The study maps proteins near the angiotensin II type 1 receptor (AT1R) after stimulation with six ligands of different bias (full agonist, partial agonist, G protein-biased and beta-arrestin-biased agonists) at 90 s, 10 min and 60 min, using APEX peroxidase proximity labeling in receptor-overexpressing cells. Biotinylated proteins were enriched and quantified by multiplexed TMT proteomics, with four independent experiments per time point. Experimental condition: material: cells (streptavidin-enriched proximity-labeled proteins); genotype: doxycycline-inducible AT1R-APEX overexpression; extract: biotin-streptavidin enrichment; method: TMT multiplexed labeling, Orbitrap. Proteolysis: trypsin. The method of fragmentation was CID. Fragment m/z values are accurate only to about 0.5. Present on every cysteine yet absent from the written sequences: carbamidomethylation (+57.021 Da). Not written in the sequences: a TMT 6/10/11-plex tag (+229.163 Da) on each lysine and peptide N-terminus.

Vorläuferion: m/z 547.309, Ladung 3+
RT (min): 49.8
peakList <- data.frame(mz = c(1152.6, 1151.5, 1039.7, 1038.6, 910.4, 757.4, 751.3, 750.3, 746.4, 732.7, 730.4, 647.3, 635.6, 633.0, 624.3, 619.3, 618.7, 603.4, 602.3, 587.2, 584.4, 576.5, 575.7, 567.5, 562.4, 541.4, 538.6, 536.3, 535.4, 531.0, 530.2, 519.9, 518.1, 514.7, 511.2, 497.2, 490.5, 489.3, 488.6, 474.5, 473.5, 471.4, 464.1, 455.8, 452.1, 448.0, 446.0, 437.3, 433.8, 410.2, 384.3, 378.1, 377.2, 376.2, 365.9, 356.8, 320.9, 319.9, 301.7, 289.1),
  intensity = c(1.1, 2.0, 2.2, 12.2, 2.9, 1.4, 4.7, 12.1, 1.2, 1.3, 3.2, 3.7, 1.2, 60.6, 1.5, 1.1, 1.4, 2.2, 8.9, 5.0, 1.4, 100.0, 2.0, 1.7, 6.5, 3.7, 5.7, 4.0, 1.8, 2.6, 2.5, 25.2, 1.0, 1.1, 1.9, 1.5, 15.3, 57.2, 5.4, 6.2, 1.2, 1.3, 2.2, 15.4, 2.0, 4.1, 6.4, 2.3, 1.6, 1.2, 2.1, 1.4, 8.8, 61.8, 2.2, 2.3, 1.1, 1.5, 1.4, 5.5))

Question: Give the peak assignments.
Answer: y1 (376.2) | y2 (489.3) | y3 (602.3) | y4 (730.4) | y4(2+) (365.9) | b3 (587.2) | b4 (750.3) | b5 (910.4) | b5(2+) (455.8) | b6 (1038.6) | b6(2+) (519.9) | b7 (1151.5) | b7(2+) (576.5) | b8(2+) (633.0) | precursor-18(3+) (541.4) | y1 isotope (377.2) | y2 isotope (490.5) | y3 isotope (603.4) | b4 isotope (751.3) | b6 isotope (1039.7) | b7 isotope (1152.6)

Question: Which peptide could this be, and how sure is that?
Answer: DELYCQLIK [99%]